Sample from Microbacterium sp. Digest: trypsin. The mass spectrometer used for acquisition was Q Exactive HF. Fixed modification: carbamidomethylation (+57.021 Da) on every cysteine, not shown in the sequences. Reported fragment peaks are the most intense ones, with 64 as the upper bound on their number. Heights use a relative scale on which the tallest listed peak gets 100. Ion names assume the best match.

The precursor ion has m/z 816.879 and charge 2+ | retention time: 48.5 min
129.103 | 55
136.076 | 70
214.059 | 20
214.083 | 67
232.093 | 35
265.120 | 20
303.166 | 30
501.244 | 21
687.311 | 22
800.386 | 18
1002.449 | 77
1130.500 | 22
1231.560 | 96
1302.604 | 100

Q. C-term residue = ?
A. Arginine, symbol R.

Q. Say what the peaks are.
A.
501.244	y3+ +YYR
687.311	y5+ +AD
800.386	y6+ +L
1002.449	y8+ +SD
1130.500	y9+ +Q
1231.560	y10+ +T
1302.604	y11+ +A
232.093	b3+ +SSG
214.083	b3-H2O+
136.076	Imm-Y

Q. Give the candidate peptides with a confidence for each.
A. SSGVATQSDLADYYR - very strong, 99%